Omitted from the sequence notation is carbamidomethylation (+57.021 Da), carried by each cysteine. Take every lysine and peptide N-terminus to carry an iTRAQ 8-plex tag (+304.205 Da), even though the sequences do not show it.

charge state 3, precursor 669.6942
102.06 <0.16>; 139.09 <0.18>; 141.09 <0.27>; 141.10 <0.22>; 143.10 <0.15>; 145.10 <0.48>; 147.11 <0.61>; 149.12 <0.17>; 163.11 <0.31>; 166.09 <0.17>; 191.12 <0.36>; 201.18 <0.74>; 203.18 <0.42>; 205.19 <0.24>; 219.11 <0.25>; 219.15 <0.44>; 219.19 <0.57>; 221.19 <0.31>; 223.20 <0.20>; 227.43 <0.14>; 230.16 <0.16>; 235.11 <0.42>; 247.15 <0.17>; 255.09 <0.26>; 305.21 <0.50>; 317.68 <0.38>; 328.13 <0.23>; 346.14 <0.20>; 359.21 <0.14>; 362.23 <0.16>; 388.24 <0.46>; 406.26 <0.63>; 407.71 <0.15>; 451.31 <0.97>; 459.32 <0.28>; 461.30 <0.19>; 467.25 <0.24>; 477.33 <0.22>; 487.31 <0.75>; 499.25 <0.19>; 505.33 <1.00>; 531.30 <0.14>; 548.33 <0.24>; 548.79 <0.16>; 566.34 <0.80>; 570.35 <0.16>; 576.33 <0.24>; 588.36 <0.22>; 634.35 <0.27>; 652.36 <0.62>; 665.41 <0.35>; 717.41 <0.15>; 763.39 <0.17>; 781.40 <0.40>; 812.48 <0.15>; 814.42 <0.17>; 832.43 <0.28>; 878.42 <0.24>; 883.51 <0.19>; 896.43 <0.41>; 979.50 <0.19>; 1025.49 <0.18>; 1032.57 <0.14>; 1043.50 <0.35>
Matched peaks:
102.06 → Imm-E
305.21 → cleaved tag
406.26 → b1
451.31 → y1
477.33 → a2
487.31 → b2-H2O
505.33 → b2
548.33 → y2-H2O
566.34 → y2
588.36 → b3-CH4SO
634.35 → b3-H2O
652.36 → b3
665.41 → y3
717.41 → b4-CH4SO
763.39 → b4-H2O
781.40 → b4
812.48 → y4
814.42 → b5-CH4SO
878.42 → b5
883.51 → y5
1025.49 → b6
First choice: TVM(ox)EN(-nh3)FVAFVDK
Assignment confidence: likely

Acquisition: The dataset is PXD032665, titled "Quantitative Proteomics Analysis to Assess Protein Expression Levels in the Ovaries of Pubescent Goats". The sample originates from Capra hircus. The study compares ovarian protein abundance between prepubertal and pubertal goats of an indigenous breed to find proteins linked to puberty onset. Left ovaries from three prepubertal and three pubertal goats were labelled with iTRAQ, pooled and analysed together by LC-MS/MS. Experimental condition: strain: Anhui white goat; material: ovary; itraq mix: prepubertal and pubertal ovaries. Digest: trypsin. Measurements were performed with Q Exactive HF as the instrument.